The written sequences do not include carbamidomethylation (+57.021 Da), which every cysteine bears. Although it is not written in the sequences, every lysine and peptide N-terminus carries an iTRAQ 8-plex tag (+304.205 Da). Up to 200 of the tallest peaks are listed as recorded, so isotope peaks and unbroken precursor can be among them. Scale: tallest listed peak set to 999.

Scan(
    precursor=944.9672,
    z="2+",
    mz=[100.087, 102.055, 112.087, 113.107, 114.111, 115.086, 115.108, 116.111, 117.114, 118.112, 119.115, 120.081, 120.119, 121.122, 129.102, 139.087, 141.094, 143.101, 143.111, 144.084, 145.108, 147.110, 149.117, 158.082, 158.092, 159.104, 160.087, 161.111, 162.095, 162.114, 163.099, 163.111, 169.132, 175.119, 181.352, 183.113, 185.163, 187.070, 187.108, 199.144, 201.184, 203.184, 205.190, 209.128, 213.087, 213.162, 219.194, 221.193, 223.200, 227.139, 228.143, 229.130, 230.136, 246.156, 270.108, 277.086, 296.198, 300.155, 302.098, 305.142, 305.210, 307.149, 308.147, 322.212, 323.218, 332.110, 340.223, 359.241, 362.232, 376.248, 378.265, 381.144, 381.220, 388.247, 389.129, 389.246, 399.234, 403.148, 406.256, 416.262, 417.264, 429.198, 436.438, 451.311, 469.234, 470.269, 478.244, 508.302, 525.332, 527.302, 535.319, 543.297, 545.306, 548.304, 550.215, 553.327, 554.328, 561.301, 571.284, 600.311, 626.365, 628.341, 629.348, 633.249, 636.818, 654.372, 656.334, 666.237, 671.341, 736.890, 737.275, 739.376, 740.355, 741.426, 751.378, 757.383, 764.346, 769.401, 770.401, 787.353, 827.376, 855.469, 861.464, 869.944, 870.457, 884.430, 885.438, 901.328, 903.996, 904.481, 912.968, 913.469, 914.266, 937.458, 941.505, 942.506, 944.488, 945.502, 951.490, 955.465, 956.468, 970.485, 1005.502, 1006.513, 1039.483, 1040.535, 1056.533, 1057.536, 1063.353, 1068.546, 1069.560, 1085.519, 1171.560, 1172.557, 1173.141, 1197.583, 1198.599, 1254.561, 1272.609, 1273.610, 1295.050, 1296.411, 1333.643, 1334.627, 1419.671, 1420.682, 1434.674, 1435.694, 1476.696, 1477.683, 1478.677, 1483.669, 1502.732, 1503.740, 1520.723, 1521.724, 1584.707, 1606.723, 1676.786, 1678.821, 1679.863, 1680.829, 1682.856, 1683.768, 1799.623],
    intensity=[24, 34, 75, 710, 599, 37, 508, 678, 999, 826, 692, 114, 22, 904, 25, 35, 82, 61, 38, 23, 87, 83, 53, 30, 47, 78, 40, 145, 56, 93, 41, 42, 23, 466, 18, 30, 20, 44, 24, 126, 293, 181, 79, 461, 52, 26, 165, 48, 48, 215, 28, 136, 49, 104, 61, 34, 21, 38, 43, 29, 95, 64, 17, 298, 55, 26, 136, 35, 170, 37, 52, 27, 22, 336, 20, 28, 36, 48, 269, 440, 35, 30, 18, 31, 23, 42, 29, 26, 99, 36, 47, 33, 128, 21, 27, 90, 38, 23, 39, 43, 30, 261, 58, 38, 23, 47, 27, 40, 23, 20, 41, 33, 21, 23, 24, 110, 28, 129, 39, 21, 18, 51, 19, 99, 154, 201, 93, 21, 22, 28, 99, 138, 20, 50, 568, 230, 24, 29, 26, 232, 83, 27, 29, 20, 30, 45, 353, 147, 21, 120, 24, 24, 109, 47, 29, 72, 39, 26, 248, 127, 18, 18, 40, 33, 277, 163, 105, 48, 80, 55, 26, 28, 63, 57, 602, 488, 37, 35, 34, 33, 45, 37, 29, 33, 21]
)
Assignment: TFTDDAIEM(+15.99)EGIAR, secure, 99%
PTMs: oxidation on M9; Calculated mass: 1887.9191 Da; Error: +0.4 ppm; Backbone bonds with an ion: 13 of 13; Protein's organism: Phaeodactylum tricornutum
Peak labels:
* 117.114 = reporter
* 121.122 = reporter
* 118.112 = reporter
* 113.107 = reporter
* 119.115 = reporter
* 116.111 = reporter
* 114.111 = reporter
* 941.505 = y9-CH4SO
* 115.108 = reporter
* 175.119 = y1
* 416.262 = y4
* 1056.533 = y10-CH4SO
* 1419.671 = y13-CH4SO
* 406.256 = b1
* 628.341 = y6-CH4SO
* 1272.609 = y12-CH4SO
* 955.465 = b6
* 942.506 = y9-CH4SO 13C
* 884.430 = b5
* 1420.682 = y13-CH4SO 13C
* 1057.536 = y10-CH4SO 13C
* 913.469 = precursor-CH4SO++ 13C
* 229.130 = y2-NH3
* 769.401 = b4
* 545.306 = y5
* 1273.610 = y12-CH4SO 13C
* 1068.546 = b7
* 757.383 = y7-CH4SO
* 1171.560 = y11-CH4SO
* 246.156 = y2
* 912.968 = precursor-CH4SO++
* 525.332 = a2
* 305.210 = intact tag
* 885.438 = b5 13C
* 553.327 = b2
* 956.468 = b6 13C
* 112.087 = imm. R-NH3
* 1197.583 = b8
* 629.348 = y6-CH4SO 13C
* 378.265 = a1
* 937.458 = b6-H2O
* 230.136 = y2-NH3 13C
* 403.148 = int(TDDA)
* 535.319 = b2-H2O
* 654.372 = b3
* 1172.557 = y11-CH4SO 13C
* 158.092 = y1-NH3
* 302.098 = int(DDA)
* 770.401 = b4 13C
* 300.155 = int(DAI)
* 554.328 = b2 13C
* 399.234 = y4-NH3
* 527.302 = y5-H2O
* 417.264 = y4 13C
* 359.241 = y3
* 102.055 = imm. E
* 429.198 = int(DAIE)
* 1005.502 = y9
* 228.143 = y2-H2O
* 1483.669 = y13
* 332.110 = int(TDD)
* 751.378 = b4-H2O
* 120.119 = reporter
* 1006.513 = y9 13C

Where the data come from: Sample species: Phaeodactylum tricornutum. Sample conditions: material: cells. The enzyme used for digestion was trypsin. Recorded on LTQ Orbitrap Velos.